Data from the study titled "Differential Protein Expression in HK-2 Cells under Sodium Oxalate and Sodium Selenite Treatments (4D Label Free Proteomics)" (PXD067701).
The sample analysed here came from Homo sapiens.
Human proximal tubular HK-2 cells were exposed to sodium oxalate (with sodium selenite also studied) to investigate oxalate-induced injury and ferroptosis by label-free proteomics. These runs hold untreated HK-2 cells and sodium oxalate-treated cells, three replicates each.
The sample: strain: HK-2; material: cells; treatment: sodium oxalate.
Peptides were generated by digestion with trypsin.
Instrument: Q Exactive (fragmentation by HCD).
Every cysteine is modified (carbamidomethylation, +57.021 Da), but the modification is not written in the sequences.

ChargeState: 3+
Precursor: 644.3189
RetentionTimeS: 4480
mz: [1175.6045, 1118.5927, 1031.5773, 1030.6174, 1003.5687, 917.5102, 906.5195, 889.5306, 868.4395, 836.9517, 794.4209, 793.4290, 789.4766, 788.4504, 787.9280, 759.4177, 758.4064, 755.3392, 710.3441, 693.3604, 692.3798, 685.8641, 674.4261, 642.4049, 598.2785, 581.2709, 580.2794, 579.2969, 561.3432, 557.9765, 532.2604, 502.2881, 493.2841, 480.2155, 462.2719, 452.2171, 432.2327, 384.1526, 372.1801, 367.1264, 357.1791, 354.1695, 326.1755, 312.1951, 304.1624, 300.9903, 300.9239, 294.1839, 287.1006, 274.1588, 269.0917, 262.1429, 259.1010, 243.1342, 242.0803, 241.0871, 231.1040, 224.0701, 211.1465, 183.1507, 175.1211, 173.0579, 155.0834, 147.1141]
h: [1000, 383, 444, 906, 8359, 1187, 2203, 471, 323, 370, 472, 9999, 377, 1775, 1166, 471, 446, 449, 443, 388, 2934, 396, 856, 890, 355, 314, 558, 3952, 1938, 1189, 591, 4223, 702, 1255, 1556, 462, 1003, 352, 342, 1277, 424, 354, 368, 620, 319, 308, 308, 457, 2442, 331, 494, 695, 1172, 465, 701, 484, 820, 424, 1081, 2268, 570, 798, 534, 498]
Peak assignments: no assignments
Peptide candidates: no peptide assigned